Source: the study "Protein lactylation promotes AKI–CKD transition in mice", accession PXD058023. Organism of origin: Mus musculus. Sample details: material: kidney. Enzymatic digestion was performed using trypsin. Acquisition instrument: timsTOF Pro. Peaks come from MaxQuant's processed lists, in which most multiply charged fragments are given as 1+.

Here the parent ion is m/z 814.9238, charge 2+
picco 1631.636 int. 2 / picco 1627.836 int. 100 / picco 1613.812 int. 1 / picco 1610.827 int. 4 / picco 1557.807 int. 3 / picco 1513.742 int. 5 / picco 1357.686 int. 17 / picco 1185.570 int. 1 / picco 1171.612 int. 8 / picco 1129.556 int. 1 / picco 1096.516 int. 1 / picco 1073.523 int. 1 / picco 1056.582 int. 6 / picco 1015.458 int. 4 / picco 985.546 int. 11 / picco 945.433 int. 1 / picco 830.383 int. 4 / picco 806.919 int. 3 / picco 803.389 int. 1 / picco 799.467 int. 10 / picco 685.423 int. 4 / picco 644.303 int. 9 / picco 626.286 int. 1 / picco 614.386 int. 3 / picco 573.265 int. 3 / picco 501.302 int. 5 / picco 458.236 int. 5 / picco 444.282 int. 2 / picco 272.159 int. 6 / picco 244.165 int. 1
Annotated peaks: 1357.686 y12, 985.546 y9, 799.467 y8, 644.303 b5, 1171.612 y11, 272.159 b2, 1056.582 y10, 501.302 y5, 458.236 b3, 830.383 b6, 1015.458 b8, 685.423 y7, 573.265 b4, 1557.807 y13, 614.386 y6, 444.282 y4, 1185.570 b10, 244.165 y2, 626.286 b5-H2O
Possible peptides:
  AK[Lactyl]WDAWNALGSLPK (90%)
Modified residues: lactylation on K2
Molecular formula: C76H113N19O21
Intensity explained: 47%
Backbone bonds with an ion: 11 of 13
Source protein: Enoyl-CoA delta isomerase 2 (Eci2, Q9WUR2)
Position in protein: 89-102
Organism: Mus musculus